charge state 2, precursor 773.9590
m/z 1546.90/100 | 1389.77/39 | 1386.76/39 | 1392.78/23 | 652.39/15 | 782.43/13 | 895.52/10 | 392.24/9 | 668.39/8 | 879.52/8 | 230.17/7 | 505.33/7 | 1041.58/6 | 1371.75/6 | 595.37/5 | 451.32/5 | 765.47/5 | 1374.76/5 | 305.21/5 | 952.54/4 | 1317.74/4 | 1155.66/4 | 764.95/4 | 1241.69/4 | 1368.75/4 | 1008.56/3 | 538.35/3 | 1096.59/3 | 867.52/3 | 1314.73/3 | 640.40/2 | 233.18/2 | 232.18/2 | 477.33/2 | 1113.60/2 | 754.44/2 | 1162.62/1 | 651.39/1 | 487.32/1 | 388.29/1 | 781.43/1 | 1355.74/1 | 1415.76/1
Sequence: (+304.21)-SLYNLGGSK(+304.21), probability 99%
Chemical formula: C57[13C]14H117N13[15N]4O20 | Bond coverage: 8 of 8 | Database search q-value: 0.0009 | Neutral mass: 1545.903 Da
Interpreted peaks:
1546.90: precursor
652.39: y4
782.43: b4
895.52: b5
392.24: b1
668.39: b3
879.52: y6
505.33: b2
595.37: y3
451.32: y1
765.47: y5
305.21: intact tag
952.54: b6
1155.66: y8
764.95: precursor-H2O 2+
538.35: y2
1096.59: b8
867.52: a5
640.40: a3
477.33: a2
754.44: a4
487.32: b2-H2O

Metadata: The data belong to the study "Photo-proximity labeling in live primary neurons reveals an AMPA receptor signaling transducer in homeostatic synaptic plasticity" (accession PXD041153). The sample derives from Rattus norvegicus. Recorded for this sample: material: primary neurons. Proteolysis: trypsin. The instrument was Orbitrap Exploris 480. The peak lists were processed by MaxQuant, which moves fragments of known charge to their 1+ m/z.